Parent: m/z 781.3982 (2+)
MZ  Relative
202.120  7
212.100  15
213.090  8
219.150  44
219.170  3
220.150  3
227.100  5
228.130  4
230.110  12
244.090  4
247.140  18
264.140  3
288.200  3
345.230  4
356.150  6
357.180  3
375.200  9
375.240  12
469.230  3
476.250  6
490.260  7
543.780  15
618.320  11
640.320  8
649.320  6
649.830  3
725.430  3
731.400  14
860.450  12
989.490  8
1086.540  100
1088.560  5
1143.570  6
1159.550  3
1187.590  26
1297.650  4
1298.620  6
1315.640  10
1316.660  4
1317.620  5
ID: FVQTPEELQDSLR, confident, 99%
Intensity explained: 76%
Backbone bonds with an ion: 10 of 12
Precursor neutral mass: 1560.782 Da
Cleavage: one end was not made by the enzyme
Residues whose order the peaks leave open: F1-V2, L12-R13
Annotated peaks: a2+ = 219.150 | int(PE) = 227.100 | int(QD) = 244.090 | b2+ = 247.140 | y2+ = 288.200 | b3+ = 375.200 | y3+ = 375.240 | int(PEEL) = 469.230 | b4+ = 476.250 | y4+ = 490.260 | y9++ = 543.780 | y5+ = 618.320 | y11-H2O++ = 649.320 | y6+ = 731.400 | y7+ = 860.450 | y8+ = 989.490 | y9+ = 1086.540 | y10+ = 1187.590 | y11-H2O+ = 1297.650 | y11-NH3+ = 1298.620 | y11+ = 1315.640

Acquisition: Organism: Rattus norvegicus. The study compares the hepatotoxicity of 3-n-butylphthalide and its major metabolites in primary human and rat hepatocytes, and maps covalent protein adducts formed by the reactive metabolite 3-OH-NBP. It also tests whether glutathione or N-acetylcysteine reduces these adducts. The single deposited run appears to be a control sample from rat hepatocytes. Enzymatic digestion was performed using trypsin. Instrument = Q Exactive HF-X.